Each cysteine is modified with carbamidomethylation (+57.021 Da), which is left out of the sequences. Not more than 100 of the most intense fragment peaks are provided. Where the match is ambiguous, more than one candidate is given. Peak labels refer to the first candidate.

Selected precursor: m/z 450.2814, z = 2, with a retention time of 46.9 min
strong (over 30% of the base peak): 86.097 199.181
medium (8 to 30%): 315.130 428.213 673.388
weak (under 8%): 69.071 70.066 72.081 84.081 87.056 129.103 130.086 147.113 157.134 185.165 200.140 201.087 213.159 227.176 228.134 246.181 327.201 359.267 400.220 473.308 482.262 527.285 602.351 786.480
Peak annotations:
ion	m/z
y1	147.113
y2	246.181
y3	359.267
y4	473.308
y5	602.351
y6	673.388
y7	786.480
b2	227.176
y1-H2O	129.103
y1-NH3	130.086
a2	199.181
internal LV-CO	185.165
internal NL-CO	200.140
internal AE	201.087
internal LV	213.159
internal NL	228.134
internal AEN	315.130
internal NLV	327.201
internal IAEN	428.213
imm(V)	72.081
imm(K-NH3)	84.081
imm(L/I)	86.097
imm(N)	87.056
Match: LIAENLVK
Estimated probability: 0.99
Monoisotopic mass: 898.5488 Da
Precursor mass error: -0.6 ppm
Share of listed intensity explained: 93%
Bonds covered: 7 of 7
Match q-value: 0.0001
Organism: Drosophila melanogaster
Precursor neutral mass: 898.548 Da

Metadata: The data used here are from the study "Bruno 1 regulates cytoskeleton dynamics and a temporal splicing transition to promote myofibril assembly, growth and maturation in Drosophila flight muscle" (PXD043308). Source organism: Drosophila melanogaster. The sample: material: flight muscle. The proteins had been digested by trypsin. How were the spectra acquired? On Q Exactive HF, using HCD.